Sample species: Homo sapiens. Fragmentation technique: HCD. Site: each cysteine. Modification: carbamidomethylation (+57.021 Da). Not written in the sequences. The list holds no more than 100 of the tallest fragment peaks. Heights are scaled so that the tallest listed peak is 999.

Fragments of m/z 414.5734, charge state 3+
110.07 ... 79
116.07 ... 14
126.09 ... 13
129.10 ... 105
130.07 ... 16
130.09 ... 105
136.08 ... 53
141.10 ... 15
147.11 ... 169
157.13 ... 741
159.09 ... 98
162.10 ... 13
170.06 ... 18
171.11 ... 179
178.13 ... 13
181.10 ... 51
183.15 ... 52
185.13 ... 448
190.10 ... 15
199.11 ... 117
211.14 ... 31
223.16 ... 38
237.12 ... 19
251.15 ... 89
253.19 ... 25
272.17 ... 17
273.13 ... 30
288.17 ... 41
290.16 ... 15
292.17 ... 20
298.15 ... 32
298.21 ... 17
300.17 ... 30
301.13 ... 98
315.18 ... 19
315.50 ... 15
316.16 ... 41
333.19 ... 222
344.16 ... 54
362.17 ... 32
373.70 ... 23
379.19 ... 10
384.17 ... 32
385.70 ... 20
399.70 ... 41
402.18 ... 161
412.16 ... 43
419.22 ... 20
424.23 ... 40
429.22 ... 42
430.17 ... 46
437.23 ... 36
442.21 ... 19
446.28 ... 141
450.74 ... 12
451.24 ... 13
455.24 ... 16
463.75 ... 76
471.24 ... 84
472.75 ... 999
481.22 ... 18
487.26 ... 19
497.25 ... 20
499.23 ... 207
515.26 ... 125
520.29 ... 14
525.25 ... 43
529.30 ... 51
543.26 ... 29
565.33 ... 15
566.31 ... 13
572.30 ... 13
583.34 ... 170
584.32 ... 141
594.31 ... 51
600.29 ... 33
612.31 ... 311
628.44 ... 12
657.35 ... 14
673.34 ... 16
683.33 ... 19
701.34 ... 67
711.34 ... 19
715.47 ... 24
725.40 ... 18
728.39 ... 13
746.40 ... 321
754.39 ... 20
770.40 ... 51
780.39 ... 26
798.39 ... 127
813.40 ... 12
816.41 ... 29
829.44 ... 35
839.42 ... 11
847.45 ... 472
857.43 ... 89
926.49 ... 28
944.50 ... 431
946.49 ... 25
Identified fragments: 147.11 is y1 +K, 333.19 is y2 +W, 446.28 is y3 +L, 583.34 is y4 +H, 292.17 is y4^2+, 746.40 is y5 +Y, 373.70 is y5^2+, 847.45 is y6 +T, 424.23 is y6^2+, 944.50 is y7 +P, 472.75 is y7^2+, 315.50 is y7^3+, 529.30 is y8^2+ +L, 185.13 is b2 +LA, 298.21 is b3 +L, 129.10 is y1-H2O, 130.09 is y1-NH3, 315.18 is y2-H2O, 316.16 is y2-NH3, 565.33 is y4-H2O, 566.31 is y4-NH3, 829.44 is y6-H2O, 926.49 is y7-H2O, 463.75 is y7-H2O^2+, 520.29 is y8-H2O^2+, 157.13 is a2, 171.11 is int(PT-CO), 181.10 is int(PT-H2O), 183.15 is int(LP-CO), 199.11 is int(PT), 211.14 is int(LP), 223.16 is int(HL-CO), 251.15 is int(HL), 272.17 is int(LW-CO), 273.13 is int(YH-CO), 300.17 is int(LW), 301.13 is int(YH), 344.16 is int(PTY-H2O), 362.17 is int(PTY), 384.17 is int(TYH-H2O), 402.18 is int(TYH), 437.23 is int(HLW), 499.23 is int(PTYH), 515.26 is int(TYHL), 600.29 is int(YHLW), 612.31 is int(PTYHL), 798.39 is int(PTYHLW), 110.07 is imm H, 136.08 is imm Y, 159.09 is imm W
Assignment: LALPTYHLWK
Estimated confidence: 99%
Calculated monoisotopic mass: 1240.6968 Da | Intensity explained: 83% | Bond coverage: 8 of 9